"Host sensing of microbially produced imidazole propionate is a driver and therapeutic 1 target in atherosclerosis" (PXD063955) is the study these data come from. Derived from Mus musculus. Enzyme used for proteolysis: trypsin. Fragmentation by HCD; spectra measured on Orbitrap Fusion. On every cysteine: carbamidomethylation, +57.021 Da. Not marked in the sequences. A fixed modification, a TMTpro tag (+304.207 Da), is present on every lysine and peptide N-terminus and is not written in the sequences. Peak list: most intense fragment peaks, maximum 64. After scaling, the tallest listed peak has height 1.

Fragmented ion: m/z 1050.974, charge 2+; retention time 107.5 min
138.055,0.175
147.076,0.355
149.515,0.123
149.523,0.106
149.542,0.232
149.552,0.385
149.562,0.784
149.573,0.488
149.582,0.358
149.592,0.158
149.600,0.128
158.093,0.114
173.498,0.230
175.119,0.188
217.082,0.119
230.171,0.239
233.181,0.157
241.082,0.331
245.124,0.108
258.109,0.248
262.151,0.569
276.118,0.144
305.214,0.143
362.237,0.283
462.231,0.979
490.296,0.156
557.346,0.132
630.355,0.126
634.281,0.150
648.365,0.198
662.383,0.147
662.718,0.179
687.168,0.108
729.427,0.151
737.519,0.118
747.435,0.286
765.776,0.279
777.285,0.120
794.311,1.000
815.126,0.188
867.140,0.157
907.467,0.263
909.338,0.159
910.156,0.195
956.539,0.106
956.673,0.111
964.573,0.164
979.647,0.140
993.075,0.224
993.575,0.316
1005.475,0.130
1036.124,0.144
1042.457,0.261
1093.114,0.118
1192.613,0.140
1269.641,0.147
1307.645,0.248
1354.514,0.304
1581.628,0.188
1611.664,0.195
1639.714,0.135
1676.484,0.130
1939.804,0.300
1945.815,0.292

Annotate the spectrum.
y1-NH3 158.093, y1 175.119, int. ES 217.082, y2-NH3 245.124, y2 262.151, intact tag 305.214, b1 362.237, y4 462.231, b2 490.296, b4-H2O 630.355, y6 634.281, b4 648.365, b5-H2O 729.427, b5 747.435, y7-NH3 777.285, y7 794.311, b6 907.467, y8 909.338, precursor-NH3(2+) 1042.457, b8 1192.613, b9 1307.645, y11 1354.514, y14 1611.664, b12 1639.714

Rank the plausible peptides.
GQGTVCWVDCGDAESR 0.99

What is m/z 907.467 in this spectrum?
The identity of the m/z 907.467 peak is b6: the first 6 residues (GQGTVC), charge 1+.

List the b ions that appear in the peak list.
b1, b2, b4, b5, b6, b8, b9 and b12.

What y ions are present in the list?
y1, y2, y4, y6, y7, y8, y11 and y14.